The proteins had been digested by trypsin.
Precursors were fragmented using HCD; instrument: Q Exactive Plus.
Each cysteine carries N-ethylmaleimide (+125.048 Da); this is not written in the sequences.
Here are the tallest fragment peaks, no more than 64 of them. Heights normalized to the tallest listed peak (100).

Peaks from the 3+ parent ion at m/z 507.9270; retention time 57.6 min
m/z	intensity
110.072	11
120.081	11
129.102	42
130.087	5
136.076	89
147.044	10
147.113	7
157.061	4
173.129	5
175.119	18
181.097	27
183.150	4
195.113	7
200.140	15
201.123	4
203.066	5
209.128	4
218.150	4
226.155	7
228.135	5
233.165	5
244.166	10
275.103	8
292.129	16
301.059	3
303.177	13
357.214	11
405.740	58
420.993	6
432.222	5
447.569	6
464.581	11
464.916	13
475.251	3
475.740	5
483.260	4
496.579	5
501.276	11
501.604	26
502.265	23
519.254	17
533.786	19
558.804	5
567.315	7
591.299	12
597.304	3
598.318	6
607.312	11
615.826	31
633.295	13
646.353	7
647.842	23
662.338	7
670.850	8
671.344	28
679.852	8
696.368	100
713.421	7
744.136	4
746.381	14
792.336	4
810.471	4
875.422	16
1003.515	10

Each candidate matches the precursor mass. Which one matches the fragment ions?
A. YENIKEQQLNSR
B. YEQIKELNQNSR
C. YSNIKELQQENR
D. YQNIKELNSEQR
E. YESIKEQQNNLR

D
Per candidate, the matched b and y ions number 2 for A, 3 for B, 2 for C, 13 for D and 2 for E.

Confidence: confident
What each peak is: 175.119 y1; 303.177 y2; 432.222 y3; 633.295 y5; 746.381 y6; 875.422 y7; 558.804 y9^2+; 615.826 y10^2+; 679.852 y11^2+; 292.129 b2; 519.254 b4; 1003.515 b8; 502.265 b8^2+; 607.312 y10-NH3^2+; 670.850 y11-H2O^2+; 671.344 y11-NH3^2+; 275.103 b2-NH3; 136.076 imm. Y